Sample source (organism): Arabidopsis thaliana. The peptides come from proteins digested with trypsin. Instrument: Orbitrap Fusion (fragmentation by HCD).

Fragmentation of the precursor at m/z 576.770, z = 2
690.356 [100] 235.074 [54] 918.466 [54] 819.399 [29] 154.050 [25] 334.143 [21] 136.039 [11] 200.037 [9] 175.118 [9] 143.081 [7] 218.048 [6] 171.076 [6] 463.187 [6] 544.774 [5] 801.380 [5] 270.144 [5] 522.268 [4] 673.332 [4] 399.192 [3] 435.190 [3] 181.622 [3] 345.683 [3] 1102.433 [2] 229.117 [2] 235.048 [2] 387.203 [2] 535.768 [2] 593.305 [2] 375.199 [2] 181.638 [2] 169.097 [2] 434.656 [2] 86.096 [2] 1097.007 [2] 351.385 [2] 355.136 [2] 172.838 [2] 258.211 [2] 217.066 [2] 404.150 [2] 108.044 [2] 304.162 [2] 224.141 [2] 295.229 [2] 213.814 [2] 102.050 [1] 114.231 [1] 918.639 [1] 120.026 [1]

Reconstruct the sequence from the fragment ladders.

The neutral mass of the precursor (m/z 576.770, 2+) is 1151.525 Da.

With water plus a proton (19.018) as the starting point, the y ladder from the C-terminus reads:
y1 175.118: +156.100 = R
y2 304.162: +129.044 = E
y3 375.199: +71.037 = A
y4 522.268: +147.069 = F
y5 593.305: +71.037 = A
y6 690.356: +97.051 = P
y7 819.399: +129.043 = E
y8 918.466: +99.067 = V
From: last y ion; to: whole peptide (MH+); difference: 234.07 = maybe C + M, or M(+15.99) + S; order not shown

The b series is read from the N-terminus and starts from a proton (1.007):
b2 235.074: +234.067 = maybe C + M, or M(+15.99) + S; order not shown
b3 334.143: +99.069 = V
b4 463.187: +129.044 = E

What the steps support is [gap 234.067]VEPAFAER; they leave the rest open.

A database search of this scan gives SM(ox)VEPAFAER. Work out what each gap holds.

234.067: SM(ox), 234.067 by calculation
Its calculated mass is 1151.528 Da, and the precursor gives 1151.525.

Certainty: high, 99%
Assigned peaks: {"169.097": "internal PA", "171.076": "b2-CH4SO+", "175.118": "y1+", "217.066": "b2-H2O+", "229.117": "internal VE", "235.074": "b2+", "270.144": "b3-CH4SO+", "304.162": "y2+", "334.143": "b3+", "345.683": "y6++", "375.199": "y3+", "387.203": "internal PAFA", "435.190": "a4+", "463.187": "b4+", "522.268": "y4+", "544.774": "prec-CH4SO++", "593.305": "y5+", "673.332": "y6-NH3+", "690.356": "y6+", "819.399": "y7+", "918.466": "y8+"}